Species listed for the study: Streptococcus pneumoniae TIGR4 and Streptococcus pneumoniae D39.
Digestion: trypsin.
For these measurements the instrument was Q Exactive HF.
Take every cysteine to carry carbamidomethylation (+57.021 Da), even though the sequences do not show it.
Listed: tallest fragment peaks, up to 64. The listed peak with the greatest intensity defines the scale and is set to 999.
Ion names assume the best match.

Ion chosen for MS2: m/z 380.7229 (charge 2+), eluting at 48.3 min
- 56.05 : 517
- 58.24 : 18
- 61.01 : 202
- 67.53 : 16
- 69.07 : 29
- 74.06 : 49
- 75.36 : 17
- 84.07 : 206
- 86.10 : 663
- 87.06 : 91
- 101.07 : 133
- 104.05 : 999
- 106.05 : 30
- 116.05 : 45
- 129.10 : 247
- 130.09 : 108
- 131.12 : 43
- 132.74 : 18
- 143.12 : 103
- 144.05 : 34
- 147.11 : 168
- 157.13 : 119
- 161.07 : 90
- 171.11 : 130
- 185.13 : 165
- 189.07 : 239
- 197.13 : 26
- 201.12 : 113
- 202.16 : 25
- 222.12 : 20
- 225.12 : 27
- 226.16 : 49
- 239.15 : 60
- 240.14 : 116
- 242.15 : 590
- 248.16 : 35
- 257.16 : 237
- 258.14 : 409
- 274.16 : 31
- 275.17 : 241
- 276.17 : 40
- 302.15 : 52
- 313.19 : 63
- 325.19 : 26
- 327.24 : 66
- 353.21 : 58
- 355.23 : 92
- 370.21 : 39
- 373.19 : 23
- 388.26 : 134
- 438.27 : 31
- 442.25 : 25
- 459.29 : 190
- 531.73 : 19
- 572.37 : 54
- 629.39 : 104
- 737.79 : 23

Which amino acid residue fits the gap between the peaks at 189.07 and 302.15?
The gap is 113.08, which matches leucine or isoleucine (L/I), residue mass 113.08.

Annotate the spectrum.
{"147.11": "y1", "275.17": "y2", "388.26": "y3", "459.29": "y4", "572.37": "y5", "629.39": "y6", "189.07": "b2", "302.15": "b3", "373.19": "b4", "129.10": "y1-18", "130.09": "y1-17", "257.16": "y2-18", "258.14": "y2-17", "161.07": "a2", "274.16": "a3", "143.12": "internal GI-28", "157.13": "internal IA-28", "171.11": "internal GI", "185.13": "internal IA", "242.15": "internal LQ", "313.19": "internal ALQ", "355.23": "internal GIAL", "86.10": "Imm-L/I", "101.07": "Imm-Q", "104.05": "Imm-M"}

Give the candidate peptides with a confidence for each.
MGIALQK (prob. 0.99)

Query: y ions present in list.
y1, y2, y3, y4, y5 and y6.